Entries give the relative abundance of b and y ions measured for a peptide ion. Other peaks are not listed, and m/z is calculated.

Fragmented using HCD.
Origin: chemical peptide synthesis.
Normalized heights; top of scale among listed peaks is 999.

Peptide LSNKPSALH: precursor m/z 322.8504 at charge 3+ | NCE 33
[698.383,11] "b7" / [652.378,38] "y6" / [524.283,387] "y5" / [443.261,8] "b4" / [427.230,125] "y4" / [383.714,7] "y7++" / [340.198,69] "y3" / [326.692,25] "y6++" / [269.161,159] "y2" / [262.645,40] "y5++" /
[201.123,11] "b2" / [156.077,999] "y1"

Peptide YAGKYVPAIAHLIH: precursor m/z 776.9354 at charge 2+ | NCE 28
[1397.794,127] "b13" / [1318.763,33] "y12" / [1284.710,97] "b12" / [1261.742,7] "y11" / [1171.626,48] "b11" / [1133.647,298] "y10" / [1034.567,105] "b10" / [970.583,233] "y9" / [963.530,50] "b9" / [871.515,999] "y8" /
[850.446,19] "b8" / [779.409,15] "b7" / [774.462,27] "y7" / [703.425,46] "y6" / [699.401,215] "b13++" / [695.404,58] "y13++" / [682.356,575] "b6" / [659.885,122] "y12++" / [642.859,315] "b12++" / [631.374,48] "y11++" /
[590.341,127] "y5" / [586.317,280] "b11++" / [583.287,313] "b5" / [519.304,174] "y4" / [517.787,9] "b10++" / [482.269,14] "b9++" / [436.261,18] "y8++" / [420.224,219] "b4" / [382.245,77] "y3" / [292.129,51] "b3" /
[269.161,184] "y2" / [235.108,89] "b2" / [156.077,375] "y1"

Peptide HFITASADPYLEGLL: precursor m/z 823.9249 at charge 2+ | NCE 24
[1402.664,458] "b13" / [1345.642,172] "b12" / [1216.600,293] "b11" / [1103.516,395] "b10" / [940.452,53] "b9" / [919.477,40] "y8" / [843.400,634] "b8" / [804.450,163] "y7" / [758.378,243] "b14++" / [728.373,75] "b7" /
[701.836,999] "b13++" / [673.325,437] "b12++" / [608.803,539] "b11++" / [570.303,86] "b5" / [552.261,201] "b10++" / [544.334,50] "y5" / [499.266,31] "b4" / [470.730,212] "b9++" / [431.250,112] "y4" / [398.219,67] "b3" /
[302.207,83] "y3" / [285.135,37] "b2" / [245.186,180] "y2" / [132.102,86] "y1"

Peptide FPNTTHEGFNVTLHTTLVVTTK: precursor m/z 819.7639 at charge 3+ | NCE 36
[1458.701,359] "b13" / [1345.617,190] "b12" / [1244.569,190] "b11" / [1145.501,359] "b10" / [1031.458,184] "b9" / [1005.508,178] "b18++" / [999.583,364] "y9" / [955.973,192] "b17++" / [899.431,166] "b16++" / [884.390,383] "b8" /
[862.524,609] "y8" / [827.368,347] "b7" / [798.384,165] "b14++" / [761.477,233] "y7" / [698.326,186] "b6" / [573.254,397] "b10++" / [547.345,273] "y5" / [516.233,166] "b9++" / [500.295,163] "y9++" / [448.277,474] "y4" /
[359.171,175] "b3" / [349.208,999] "y3" / [248.160,999] "y2" / [245.128,403] "b2" / [147.113,979] "y1"

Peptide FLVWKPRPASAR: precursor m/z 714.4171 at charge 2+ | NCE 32
[1253.715,294] "b11" / [1068.606,92] "y9" / [927.556,185] "b7" / [754.432,561] "y7" / [640.883,164] "y11++" / [584.341,272] "y10++" / [546.307,144] "b4" / [534.807,198] "y9++" / [501.278,347] "y5" / [441.767,178] "y8++" /
[377.720,139] "y7++" / [360.228,441] "b3" / [261.160,999] "b2" / [175.119,958] "y1"

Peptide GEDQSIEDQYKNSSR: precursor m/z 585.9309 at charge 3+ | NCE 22
[1126.512,3] "y9" / [997.470,4] "y8" / [882.443,4] "y7" / [874.342,3] "b8" / [785.361,938] "y13++" / [759.316,8] "b7" / [754.384,4] "y6" / [747.821,1] "b13++" / [727.847,254] "y12++" / [663.818,999] "y11++" /
[647.283,2] "b11++" / [630.273,27] "b6" / [620.302,421] "y10++" / [591.321,7] "y5" / [563.760,469] "y9++" / [517.189,58] "b5" / [499.239,116] "y8++" / [463.226,23] "y4" / [441.725,30] "y7++" / [430.157,94] "b4" /
[377.696,12] "y6++" / [349.183,5] "y3" / [302.098,128] "b3" / [296.164,14] "y5++" / [262.151,3] "y2" / [187.071,369] "b2" / [175.119,3] "y1"

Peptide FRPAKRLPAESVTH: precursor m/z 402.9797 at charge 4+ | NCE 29
[676.893,48] "b12++" / [643.305,37] "y6" / [627.359,146] "b11++" / [604.841,36] "y11++" / [583.843,472] "b10++" / [572.267,181] "y5" / [569.322,12] "y10++" / [519.322,947] "b9++" / [487.948,49] "y13+++" / [485.281,11] "b13+++" /
[483.803,38] "b8++" / [472.267,34] "b4" / [443.225,700] "y4" / [435.914,41] "y12+++" / [435.277,220] "b7++" / [418.575,94] "b11+++" / [389.565,216] "b10+++" / [378.735,277] "b6++" / [370.682,14] "y7++" / [356.193,269] "y3" /
[346.550,241] "b9+++" / [322.871,133] "b8+++" / [304.177,178] "b2" / [290.520,51] "b7+++" / [257.124,959] "y2" / [252.826,22] "b6+++" / [222.116,113] "y4++" / [178.600,30] "y3++" / [156.077,999] "y1" / [152.592,9] "b2++" /
[129.066,8] "y2++"